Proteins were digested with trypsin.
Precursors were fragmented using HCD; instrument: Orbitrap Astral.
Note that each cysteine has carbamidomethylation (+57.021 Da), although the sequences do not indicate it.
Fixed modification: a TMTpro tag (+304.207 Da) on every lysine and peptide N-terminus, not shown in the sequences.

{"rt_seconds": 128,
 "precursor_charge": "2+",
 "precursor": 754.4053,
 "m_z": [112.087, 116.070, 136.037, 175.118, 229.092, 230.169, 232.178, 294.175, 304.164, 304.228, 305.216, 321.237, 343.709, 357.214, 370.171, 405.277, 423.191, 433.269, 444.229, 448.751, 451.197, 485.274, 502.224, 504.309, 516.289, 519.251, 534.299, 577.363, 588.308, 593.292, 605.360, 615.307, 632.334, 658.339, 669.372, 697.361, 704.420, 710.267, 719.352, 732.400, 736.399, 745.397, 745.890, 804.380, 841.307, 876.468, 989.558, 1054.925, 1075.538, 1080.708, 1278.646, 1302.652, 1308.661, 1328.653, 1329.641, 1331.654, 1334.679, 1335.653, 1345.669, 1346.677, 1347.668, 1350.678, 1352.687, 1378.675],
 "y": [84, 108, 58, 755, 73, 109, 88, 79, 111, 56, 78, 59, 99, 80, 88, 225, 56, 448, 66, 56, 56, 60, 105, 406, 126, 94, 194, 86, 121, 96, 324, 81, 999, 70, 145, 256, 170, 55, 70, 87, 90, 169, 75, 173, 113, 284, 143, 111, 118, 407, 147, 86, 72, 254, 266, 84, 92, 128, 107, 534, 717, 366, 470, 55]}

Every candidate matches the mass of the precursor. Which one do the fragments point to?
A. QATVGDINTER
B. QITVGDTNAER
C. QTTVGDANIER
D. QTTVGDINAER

Answer: A
Tally of matched b and y ions: 12 for A, 4 for B, 4 for C and 4 for D.

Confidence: 0.99
Matched peaks: {"immonium R-NH3": 112.087, "y1+": 175.118, "y2+": 304.164, "tag ion": 305.216, "a1+": 405.277, "b1+": 433.269, "y4-NH3+": 502.224, "b2+": 504.309, "y4+": 519.251, "a3+": 577.363, "b3+": 605.360, "y5-NH3+": 615.307, "y5+": 632.334, "b4+": 704.420, "precursor-H2O++": 745.397, "precursor-NH3++": 745.890, "y7+": 804.380, "b6+": 876.468, "b7+": 989.558, "y10+": 1075.538}